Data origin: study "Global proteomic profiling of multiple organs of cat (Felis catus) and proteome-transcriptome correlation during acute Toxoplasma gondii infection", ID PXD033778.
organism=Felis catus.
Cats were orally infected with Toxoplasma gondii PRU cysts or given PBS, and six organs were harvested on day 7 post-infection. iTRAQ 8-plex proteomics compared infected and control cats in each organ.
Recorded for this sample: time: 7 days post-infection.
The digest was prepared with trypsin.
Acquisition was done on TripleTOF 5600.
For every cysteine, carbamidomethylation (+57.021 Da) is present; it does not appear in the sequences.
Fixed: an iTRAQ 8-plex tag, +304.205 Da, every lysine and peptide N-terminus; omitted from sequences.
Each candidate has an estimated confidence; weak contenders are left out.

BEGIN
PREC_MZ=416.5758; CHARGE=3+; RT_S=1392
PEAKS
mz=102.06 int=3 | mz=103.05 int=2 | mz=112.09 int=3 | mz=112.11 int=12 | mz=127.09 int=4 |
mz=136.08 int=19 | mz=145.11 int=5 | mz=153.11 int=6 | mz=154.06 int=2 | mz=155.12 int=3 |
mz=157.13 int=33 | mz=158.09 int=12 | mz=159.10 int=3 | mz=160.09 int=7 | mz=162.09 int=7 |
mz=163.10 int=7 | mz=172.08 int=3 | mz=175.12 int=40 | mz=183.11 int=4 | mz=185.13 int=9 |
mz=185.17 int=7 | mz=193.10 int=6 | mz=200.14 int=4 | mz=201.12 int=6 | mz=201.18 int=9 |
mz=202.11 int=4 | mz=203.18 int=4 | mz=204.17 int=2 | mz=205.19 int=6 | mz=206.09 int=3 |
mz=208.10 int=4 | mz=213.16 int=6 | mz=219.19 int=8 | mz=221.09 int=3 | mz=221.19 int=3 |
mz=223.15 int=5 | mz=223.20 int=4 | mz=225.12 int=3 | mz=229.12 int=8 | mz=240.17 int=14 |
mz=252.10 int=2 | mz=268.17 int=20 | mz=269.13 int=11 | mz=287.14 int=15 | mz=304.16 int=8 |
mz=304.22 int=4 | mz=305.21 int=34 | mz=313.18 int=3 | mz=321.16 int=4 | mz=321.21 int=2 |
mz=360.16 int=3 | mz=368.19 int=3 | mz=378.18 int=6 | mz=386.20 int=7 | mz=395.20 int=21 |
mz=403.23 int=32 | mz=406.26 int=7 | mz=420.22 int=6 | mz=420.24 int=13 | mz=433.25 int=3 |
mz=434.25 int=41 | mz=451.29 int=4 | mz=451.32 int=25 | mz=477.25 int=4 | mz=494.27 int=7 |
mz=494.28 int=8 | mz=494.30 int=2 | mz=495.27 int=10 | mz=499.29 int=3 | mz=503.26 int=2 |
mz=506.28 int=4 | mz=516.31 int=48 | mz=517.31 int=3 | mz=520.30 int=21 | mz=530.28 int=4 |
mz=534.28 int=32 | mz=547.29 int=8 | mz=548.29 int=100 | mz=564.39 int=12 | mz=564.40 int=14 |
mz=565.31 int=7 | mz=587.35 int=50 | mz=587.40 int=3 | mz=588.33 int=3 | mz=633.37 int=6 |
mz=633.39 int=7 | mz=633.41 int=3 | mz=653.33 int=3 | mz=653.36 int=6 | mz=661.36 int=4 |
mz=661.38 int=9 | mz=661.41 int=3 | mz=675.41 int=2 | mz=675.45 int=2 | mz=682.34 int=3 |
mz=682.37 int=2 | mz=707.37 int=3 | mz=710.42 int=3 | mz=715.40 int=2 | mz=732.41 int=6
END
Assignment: ENIAIVER
Confidence: high, 99%
Elemental formula: C47[13C]7H94N15[15N]O17 | Monoisotopic mass: 1246.7188 Da | Precursor error: -10.6 ppm | Bonds covered: 7 of 7 | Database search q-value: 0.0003
Marked peaks:
m/z 548.29: b2
m/z 587.35: y5
m/z 516.31: y4
m/z 434.25: b1
m/z 175.12: y1
m/z 305.21: whole tag
m/z 157.13: internal IA-CO
m/z 403.23: y3
m/z 520.30: a2
m/z 287.14: y2-NH3
m/z 661.38: b3
m/z 185.13: internal IA
m/z 304.16: y2
m/z 229.12: internal VE
m/z 633.39: a3
m/z 185.17: internal IV-CO
m/z 406.26: a1
m/z 386.20: y3-NH3
m/z 732.41: b4
m/z 201.12: internal VE-CO
m/z 213.16: internal IV
m/z 102.06: imm. E
m/z 499.29: y4-NH3
m/z 715.40: b4-NH3